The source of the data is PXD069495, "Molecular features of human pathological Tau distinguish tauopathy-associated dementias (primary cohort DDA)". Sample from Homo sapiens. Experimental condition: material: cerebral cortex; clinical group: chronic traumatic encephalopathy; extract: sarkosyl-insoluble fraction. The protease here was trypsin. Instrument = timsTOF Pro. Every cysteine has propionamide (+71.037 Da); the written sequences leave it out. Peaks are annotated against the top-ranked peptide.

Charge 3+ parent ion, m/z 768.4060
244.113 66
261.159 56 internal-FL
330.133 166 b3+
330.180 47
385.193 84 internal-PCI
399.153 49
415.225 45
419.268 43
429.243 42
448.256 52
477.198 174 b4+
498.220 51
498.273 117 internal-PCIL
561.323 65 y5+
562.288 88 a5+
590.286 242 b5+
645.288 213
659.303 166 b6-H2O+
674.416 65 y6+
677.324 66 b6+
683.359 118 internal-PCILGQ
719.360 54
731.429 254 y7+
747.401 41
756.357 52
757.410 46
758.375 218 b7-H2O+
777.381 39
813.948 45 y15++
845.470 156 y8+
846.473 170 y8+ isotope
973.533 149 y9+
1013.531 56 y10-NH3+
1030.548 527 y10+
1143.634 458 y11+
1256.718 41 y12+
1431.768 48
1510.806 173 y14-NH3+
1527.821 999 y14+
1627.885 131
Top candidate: DDVFLSVPCILGQNGISDLVK
Match confidence: firm
Modifications: only the fixed ones
Formula: C102H167N25O33S
Explained intensity: 82%
Bonds covered: 13 of 20
Protein: L-lactate dehydrogenase A chain (LDHA, P00338)
Residues: 285-305
Neutral mass: 2302.196 Da